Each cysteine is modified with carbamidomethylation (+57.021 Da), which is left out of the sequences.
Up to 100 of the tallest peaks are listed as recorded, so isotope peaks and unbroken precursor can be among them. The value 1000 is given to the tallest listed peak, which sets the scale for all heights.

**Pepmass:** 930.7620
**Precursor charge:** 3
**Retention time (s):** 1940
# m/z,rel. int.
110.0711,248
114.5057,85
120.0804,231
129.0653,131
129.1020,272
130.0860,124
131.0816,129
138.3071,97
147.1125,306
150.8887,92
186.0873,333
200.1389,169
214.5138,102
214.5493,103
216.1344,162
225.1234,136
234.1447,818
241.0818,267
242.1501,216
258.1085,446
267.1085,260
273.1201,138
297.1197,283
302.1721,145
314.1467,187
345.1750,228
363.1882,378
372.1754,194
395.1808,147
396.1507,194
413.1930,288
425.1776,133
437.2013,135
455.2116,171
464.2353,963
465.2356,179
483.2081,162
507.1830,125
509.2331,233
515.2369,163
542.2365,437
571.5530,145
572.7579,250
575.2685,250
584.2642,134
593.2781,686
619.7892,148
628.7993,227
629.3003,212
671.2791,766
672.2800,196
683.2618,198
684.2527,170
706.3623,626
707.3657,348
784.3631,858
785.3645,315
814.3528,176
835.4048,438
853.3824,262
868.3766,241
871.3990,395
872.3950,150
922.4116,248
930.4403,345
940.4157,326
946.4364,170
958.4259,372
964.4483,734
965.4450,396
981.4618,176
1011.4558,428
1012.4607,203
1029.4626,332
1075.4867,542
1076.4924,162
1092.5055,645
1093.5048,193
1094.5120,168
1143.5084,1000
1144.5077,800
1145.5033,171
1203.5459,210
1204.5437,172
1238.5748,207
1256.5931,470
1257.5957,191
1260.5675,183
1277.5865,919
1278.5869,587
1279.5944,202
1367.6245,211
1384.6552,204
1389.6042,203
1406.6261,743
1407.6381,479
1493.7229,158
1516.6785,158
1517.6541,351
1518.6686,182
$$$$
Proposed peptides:
1) FQHEELSSANLQEGQQEELETESK - 99%
Modifications: none
Chemical formula: C116H180N32O48
Error: +0.5 ppm
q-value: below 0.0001
Residues the ladder does not order: F1-H3, G14-Q15
Ion assignments: 110.0711 is imm(H), 120.0804 is imm(F), 129.1020 is y1-H2O, 130.0860 is y1-NH3, 147.1125 is y1, 186.0873 is internal AN, 216.1344 is y2-H2O, 234.1447 is y2, 242.1501 is internal LQ, 258.1085 is internal QE, 267.1085 is internal HE, 273.1201 is internal SAN, 314.1467 is internal GQQ, 345.1750 is y3-H2O, 363.1882 is y3, 372.1754 is internal EEL, 395.1808 is b3-H2O, 396.1507 is internal HEE, 413.1930 is b3, 464.2353 is y4, 465.2356 is y4 iso1, 509.2331 is internal HEEL, 515.2369 is b9 2+, 542.2365 is b4, 575.2685 is y5-H2O, 593.2781 is y5, 619.7892 is b11-H2O 2+, 628.7993 is b11 2+, 629.3003 is b11 2+ iso1, 671.2791 is b5, 672.2800 is b5 iso1, 706.3623 is y6, 707.3657 is y6 iso1, 784.3631 is b6, 785.3645 is b6 iso1, 835.4048 is y7, 853.3824 is b7-H2O, 871.3990 is b7, 872.3950 is b7 iso1, 940.4157 is b8-H2O, 946.4364 is y8-H2O, 958.4259 is b8, 964.4483 is y8, 965.4450 is y8 iso1, 1011.4558 is b9-H2O, 1012.4607 is b9-H2O iso1, 1029.4626 is b9, 1075.4867 is y9-NH3, 1076.4924 is y9-NH3 iso1, 1092.5055 is y9, 1093.5048 is y9 iso1, 1094.5120 is y9 iso2, 1143.5084 is b10, 1144.5077 is b10 iso1, 1145.5033 is b10 iso2, 1203.5459 is y10-NH3, 1204.5437 is y10-NH3 iso1, 1238.5748 is b11-H2O, 1256.5931 is b11, 1257.5957 is b11 iso1, 1260.5675 is y11-NH3, 1277.5865 is y11, 1278.5869 is y11 iso1, 1279.5944 is y11 iso2, 1367.6245 is b12-NH3, 1384.6552 is b12, 1389.6042 is y12-NH3, 1406.6261 is y12, 1407.6381 is y12 iso1, 1516.6785 is y13-H2O, 1517.6541 is y13-NH3, 1518.6686 is y13-NH3 iso1

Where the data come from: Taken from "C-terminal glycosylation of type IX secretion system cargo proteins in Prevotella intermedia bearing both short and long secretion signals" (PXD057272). The sample derives from Prevotella intermedia ATCC 25611 = DSM 20706. Sample conditions: strain: ATCC 25611; medium: brain-heart infusion and tryptic soy broth with hemin, vitamin K and cysteine; time: 24 h growth. Proteolysis was carried out with trypsin. Instrument = Orbitrap Fusion Lumos.